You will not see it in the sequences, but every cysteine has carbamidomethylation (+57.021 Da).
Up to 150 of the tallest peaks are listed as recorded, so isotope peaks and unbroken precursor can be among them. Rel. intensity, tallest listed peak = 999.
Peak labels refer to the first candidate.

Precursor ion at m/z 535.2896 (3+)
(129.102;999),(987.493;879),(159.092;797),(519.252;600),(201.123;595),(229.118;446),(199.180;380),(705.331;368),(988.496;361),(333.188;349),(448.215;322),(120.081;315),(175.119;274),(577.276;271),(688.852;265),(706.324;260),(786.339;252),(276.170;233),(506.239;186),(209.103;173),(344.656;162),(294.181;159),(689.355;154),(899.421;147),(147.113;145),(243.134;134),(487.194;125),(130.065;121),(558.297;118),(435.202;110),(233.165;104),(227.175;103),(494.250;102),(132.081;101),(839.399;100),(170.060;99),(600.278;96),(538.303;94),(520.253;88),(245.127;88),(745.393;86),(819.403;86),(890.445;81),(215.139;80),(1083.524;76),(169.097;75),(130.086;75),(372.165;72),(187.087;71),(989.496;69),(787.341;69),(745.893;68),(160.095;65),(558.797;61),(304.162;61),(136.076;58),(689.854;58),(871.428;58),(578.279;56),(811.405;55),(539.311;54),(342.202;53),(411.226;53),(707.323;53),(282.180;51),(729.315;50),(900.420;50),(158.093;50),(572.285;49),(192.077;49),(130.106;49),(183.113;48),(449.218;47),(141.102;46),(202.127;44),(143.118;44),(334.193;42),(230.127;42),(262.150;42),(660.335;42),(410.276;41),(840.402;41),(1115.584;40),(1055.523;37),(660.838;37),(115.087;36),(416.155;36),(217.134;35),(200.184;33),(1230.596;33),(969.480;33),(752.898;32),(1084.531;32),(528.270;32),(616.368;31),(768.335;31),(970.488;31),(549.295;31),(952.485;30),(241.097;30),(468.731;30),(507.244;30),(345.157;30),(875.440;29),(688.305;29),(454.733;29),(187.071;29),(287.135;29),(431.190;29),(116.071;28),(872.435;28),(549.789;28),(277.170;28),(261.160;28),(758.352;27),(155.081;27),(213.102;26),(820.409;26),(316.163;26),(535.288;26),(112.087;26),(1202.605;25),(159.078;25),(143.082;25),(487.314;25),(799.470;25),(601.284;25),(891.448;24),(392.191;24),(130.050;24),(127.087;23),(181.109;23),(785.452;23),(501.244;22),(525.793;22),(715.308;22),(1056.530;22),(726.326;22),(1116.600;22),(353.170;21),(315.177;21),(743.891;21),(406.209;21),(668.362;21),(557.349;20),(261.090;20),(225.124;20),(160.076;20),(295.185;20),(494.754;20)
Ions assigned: 112.087 imm R-NH3 | 120.081 imm F | 158.093 y1-NH3 | 175.119 y1 | 201.123 a2 | 202.127 a2 M+1 | 229.118 b2 | 282.180 internal PAL | 287.135 y2-NH3 | 304.162 y2 | 342.202 b3 | 344.656 y6-H2O++ | 345.157 y6-H2O++ M+1 | 410.276 internal KPAL | 411.226 internal PALE | 435.202 y3 | 494.250 y9++ | 494.754 y9++ M+1 | 506.239 y4 | 507.244 y4 M+1 | 535.288 p+++ | 549.295 y10-H2O++ | 549.789 y10-NH3++ | 558.297 y10++ | 558.797 y10++ M+1 | 577.276 y5 | 578.279 y5 M+1 | 688.305 y6-H2O | 706.324 y6 | 707.323 y6 M+1 | 743.891 y13-H2O++ | 752.898 y13++ | 785.452 b7 | 819.403 y7 | 820.409 y7 M+1 | 890.445 y8 | 891.448 y8 M+1 | 969.480 y9-H2O | 970.488 y9-H2O M+1 | 987.493 y9 | 988.496 y9 M+1 | 989.496 y9 M+2 | 1115.584 y10
Sequences that fit:
- VELFKPALEAAMER (0.99)
PTMs: none
Chemical formula: C72H118N18O21S
Theoretical neutral mass: 1602.8440 Da
Precursor error: +1.9 ppm
Share of listed intensity explained: 36%
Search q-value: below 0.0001
From protein: Peptidyl-dipeptidase Dcp (dcp, Q1DA16)
Protein's organism: Myxococcus xanthus
Precursor neutral mass: 1602.847 Da
Looks chimeric with: AHYDLEGLWADASR [z=3] - 209.103 b2 | 262.150 y2 | 333.188 y3 | 372.165 b3 | 448.215 y4 | 487.194 b4 | 519.252 y5 | 600.278 b5 | 705.331 y6 | 729.315 b6 | 786.339 b7 | 875.440 y8 | 899.421 b8

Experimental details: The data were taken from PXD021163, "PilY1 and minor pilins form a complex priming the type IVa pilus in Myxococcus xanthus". Sampled organism(s): Myxococcus xanthus DK 1622. Conditions of this sample: strain: DK1622 derivative. Enzymatic digestion was performed using trypsin. Instrument = Q Exactive.